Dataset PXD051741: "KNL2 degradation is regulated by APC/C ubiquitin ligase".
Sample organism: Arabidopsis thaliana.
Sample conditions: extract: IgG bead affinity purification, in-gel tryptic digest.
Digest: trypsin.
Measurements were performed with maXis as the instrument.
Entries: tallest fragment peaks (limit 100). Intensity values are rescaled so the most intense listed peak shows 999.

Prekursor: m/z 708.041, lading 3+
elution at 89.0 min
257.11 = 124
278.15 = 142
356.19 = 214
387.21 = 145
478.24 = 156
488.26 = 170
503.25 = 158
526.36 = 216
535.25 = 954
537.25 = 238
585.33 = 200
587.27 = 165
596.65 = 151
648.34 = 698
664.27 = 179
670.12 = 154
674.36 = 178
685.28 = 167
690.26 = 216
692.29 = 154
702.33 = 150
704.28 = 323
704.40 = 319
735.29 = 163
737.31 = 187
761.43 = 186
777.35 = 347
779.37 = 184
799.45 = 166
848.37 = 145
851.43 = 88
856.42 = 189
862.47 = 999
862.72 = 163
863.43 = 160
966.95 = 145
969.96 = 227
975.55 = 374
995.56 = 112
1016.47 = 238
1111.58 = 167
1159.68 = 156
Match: SVSADDFAGIALLTLIGAEMK
Confidence in the match: 0.90
Chemical formula: C94H156N22O31S | Monoisotopic mass: 2121.1028 Da | Explained intensity: 38% | Backbone bonds with an ion: 7 of 20 | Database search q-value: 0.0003 | Neutral mass: 2121.101 Da
Ions assigned: 862.47 is y8 | 535.25 is y5 | 648.34 is y6 | 975.55 is y9 | 1016.47 is b11-H2O | 761.43 is y7 | 1159.68 is y11 | 278.15 is y2